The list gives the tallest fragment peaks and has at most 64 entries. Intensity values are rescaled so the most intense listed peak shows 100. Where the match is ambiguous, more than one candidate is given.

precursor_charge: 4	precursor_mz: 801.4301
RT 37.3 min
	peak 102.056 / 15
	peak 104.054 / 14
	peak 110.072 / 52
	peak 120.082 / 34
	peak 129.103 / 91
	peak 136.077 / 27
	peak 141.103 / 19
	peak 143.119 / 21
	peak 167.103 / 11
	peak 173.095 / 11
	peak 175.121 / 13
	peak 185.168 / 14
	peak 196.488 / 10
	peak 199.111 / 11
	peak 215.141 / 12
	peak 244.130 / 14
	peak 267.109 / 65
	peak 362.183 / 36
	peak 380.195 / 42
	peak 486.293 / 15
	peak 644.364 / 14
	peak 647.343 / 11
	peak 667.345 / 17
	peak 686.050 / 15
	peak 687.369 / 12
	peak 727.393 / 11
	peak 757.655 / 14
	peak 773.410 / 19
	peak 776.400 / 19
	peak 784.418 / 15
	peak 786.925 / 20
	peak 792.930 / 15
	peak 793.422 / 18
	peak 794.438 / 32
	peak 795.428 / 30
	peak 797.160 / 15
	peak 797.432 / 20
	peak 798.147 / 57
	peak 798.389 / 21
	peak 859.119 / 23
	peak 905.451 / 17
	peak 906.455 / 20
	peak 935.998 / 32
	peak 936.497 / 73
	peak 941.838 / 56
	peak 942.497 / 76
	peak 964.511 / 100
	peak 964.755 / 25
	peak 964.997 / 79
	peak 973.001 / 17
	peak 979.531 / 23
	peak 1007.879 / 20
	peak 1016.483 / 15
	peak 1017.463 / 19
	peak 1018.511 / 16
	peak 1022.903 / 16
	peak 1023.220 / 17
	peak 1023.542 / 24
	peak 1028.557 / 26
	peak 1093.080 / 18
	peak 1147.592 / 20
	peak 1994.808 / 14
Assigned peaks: {"175.121": "y1 +R", "486.293": "y8(2+)", "794.438": "y14(2+)", "935.998": "y16(2+) +PW", "964.511": "y17(2+) +G", "1028.557": "y18(2+) +K", "686.050": "y18(3+)", "1093.080": "y19(2+) +E", "941.838": "y25(3+)", "979.531": "y26(3+) +I", "267.109": "b2 +HE", "380.195": "b3 +I", "647.343": "b6 +PAV", "776.400": "b7 +E", "905.451": "b8 +E", "1018.511": "b9 +L", "362.183": "b3-H2O", "964.997": "b17-H2O(2+)", "797.160": "parent-NH3(4+)", "102.056": "Imm-E", "110.072": "Imm-H", "120.082": "Imm-F", "906.455": "b8+i"}
Proposed sequence: HEIPAVEELEKGPWPSFVADAKQEALRR (fairly confident)
Elemental formula: C144H224N40O43 | Calculated mass: 3201.6571 Da | Mass error: +10.7 ppm | Explained intensity: 45% | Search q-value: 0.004 | Residues whose order the peaks leave open: H1-E2, P4-V6, P13-W14, P15-D20, A21-R27

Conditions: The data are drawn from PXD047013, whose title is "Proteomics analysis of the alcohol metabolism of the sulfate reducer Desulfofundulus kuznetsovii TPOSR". Sample species: Desulfofundulus sp. TPOSR. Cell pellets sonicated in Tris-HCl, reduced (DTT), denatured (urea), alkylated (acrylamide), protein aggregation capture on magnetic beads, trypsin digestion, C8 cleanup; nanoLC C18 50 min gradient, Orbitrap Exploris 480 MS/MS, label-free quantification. Conditions of this sample: strain: TPOSR (DSM 110707); genome: GCF_011393055.1; material: cells; treatment: methanol (20 mM) as electron donor; time: mid-exponential phase. Protease for the digest: trypsin. Fragmentation was carried out by HCD, with Orbitrap Exploris 480 as the instrument.